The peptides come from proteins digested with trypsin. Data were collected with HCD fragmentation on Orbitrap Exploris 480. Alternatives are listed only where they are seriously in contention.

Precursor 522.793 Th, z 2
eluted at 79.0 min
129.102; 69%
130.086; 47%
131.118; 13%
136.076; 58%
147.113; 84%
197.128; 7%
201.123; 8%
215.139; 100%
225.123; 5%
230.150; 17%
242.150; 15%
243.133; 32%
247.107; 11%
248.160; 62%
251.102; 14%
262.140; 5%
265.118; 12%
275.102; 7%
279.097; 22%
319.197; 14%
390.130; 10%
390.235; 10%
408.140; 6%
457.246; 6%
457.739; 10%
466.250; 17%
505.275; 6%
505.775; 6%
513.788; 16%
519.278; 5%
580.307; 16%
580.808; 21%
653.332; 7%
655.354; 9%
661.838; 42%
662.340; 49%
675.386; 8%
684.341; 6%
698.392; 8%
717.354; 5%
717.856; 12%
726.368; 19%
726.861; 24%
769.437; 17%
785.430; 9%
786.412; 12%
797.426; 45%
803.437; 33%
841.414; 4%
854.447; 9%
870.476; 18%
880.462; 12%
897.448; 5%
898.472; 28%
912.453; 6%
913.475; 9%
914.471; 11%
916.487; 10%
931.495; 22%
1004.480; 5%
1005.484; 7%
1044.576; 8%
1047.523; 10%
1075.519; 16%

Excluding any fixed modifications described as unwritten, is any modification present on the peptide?
No reportable modification.

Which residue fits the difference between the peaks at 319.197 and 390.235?
For a gap of 71.038, the match is alanine (A), with residue mass 71.037.

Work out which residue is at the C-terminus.
Lysine [K].

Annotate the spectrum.
147.113 = y1+, 248.160 = y2+, 319.197 = y3+, 390.235 = y4+, 519.278 = y5+, 803.437 = y7+, 931.495 = y8+, 466.250 = y8++, 242.150 = b2+, 655.354 = b5+, 797.426 = b7+, 898.472 = b8+, 129.102 = y1-H2O+, 130.086 = y1-NH3+, 230.150 = y2-H2O+, 785.430 = y7-H2O+, 786.412 = y7-NH3+, 914.471 = y8-NH3+, 457.246 = y8-H2O++, 457.739 = y8-NH3++, 225.123 = b2-NH3+, 880.462 = b8-H2O+, 870.476 = a8+, 513.788 = precursor-H2O++, 1044.576 = precursor+

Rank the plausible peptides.
1) LQQREAATK 99%

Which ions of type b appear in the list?
b2, b5, b7 and b8.

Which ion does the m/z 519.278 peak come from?
The signal at m/z 519.278 corresponds to y5+, namely the last 5 residues (EAATK), charge 1+.

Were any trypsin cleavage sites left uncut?
1: after R4.